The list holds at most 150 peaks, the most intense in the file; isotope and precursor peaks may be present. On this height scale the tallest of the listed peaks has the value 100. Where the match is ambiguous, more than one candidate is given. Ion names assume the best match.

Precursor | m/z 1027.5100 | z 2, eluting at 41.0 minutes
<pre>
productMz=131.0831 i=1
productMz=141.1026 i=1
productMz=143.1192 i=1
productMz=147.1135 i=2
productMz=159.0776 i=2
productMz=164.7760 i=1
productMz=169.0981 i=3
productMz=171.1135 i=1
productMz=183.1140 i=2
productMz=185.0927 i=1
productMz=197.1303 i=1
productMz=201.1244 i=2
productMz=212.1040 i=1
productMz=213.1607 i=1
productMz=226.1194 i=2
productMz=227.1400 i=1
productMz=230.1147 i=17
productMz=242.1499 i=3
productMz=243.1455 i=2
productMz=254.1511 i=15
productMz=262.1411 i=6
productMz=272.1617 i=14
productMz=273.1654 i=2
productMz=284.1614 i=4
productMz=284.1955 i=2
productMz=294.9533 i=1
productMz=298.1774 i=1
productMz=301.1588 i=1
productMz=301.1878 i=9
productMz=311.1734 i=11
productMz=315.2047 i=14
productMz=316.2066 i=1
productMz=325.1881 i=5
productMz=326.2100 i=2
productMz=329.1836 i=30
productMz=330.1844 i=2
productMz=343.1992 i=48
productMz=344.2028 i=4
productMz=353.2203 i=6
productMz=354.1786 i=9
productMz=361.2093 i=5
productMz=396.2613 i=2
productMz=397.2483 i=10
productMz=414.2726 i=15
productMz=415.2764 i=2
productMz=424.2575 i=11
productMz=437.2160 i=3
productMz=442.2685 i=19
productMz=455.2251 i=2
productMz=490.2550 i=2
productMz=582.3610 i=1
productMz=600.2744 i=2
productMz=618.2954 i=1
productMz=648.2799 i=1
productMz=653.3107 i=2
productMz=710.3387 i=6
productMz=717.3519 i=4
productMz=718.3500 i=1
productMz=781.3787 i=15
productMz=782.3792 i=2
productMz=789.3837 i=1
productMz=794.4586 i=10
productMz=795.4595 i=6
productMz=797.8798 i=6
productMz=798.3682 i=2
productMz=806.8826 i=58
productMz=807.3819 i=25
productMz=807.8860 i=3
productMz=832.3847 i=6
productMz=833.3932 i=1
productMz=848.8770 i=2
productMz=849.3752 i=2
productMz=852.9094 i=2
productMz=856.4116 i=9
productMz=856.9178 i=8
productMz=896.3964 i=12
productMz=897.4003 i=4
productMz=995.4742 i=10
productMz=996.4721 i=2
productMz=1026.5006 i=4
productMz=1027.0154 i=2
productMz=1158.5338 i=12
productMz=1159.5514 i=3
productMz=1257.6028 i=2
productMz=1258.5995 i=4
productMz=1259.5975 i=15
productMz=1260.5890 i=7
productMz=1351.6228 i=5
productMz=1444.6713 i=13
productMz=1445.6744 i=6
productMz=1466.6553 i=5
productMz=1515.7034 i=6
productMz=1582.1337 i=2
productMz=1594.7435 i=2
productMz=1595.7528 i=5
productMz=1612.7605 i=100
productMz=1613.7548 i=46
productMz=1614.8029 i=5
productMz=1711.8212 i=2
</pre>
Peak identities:
y1+ +K	147.1135
y2+ +D	262.1411
y3+ +V	361.2093
y4+ +E	490.2550
y5+ +Y	653.3107
y6+ +G	710.3387
y7+ +A	781.3787
y8+ +D	896.3964
y9+ +V	995.4742
y10+ +Y	1158.5338
y11+ +T	1259.5975
y13+ +GQ	1444.6713
y14+ +A	1515.7034
y15+ +P	1612.7605
y15++	806.8826
y16+ +V	1711.8212
y16++	856.4116
b2+ +LS	201.1244
b3+ +A	272.1617
b4+ +A	343.1992
b5+ +V	442.2685
y15-H2O+	1594.7435
y15-H2O++	797.8798
y15-NH3++	798.3682
b2-H2O+	183.1140
b3-H2O+	254.1511
b4-H2O+	325.1881
b5-H2O+	424.2575
a4+	315.2047
a5+	414.2726
int. SA-CO	131.0831
int. PA-CO	141.1026
int. AV-CO	143.1192
int. SA	159.0776
int. PA	169.0981
int. AV	171.1135
int. VP	197.1303
int. QT-H2O	212.1040
int. PAG	226.1194
int. QT	230.1147
int. AAV	242.1499
int. SAAV	329.1836
int. PAGQ	354.1786
int. PAGQT	455.2251
int. PAGQTY	618.2954
b3+ M+1	273.1654
a4+ M+1	316.2066
int. SAAV M+1	330.1844
b4+ M+1	344.2028
a5+ M+1	415.2764
y7+ M+1	782.3792
y15++ M+1	807.3819
y15++ M+2	807.8860
y16++ M+1	856.9178
y8+ M+1	897.4003
y9+ M+1	996.4721
y13+ M+1	1445.6744
y15+ M+1	1613.7548
Peptide candidates:
1. LSAAVPAGQTYVDAGYEVDK 99%
Chemical formula: C91H140N22O32
Protein's organism: Homo sapiens
Precursor neutral mass: 2053.005 Da
Residues the ladder does not order: L1-S2, G8-Q9

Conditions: Sampled organism(s): Homo sapiens. For these spectra the fragmentation method was HCD.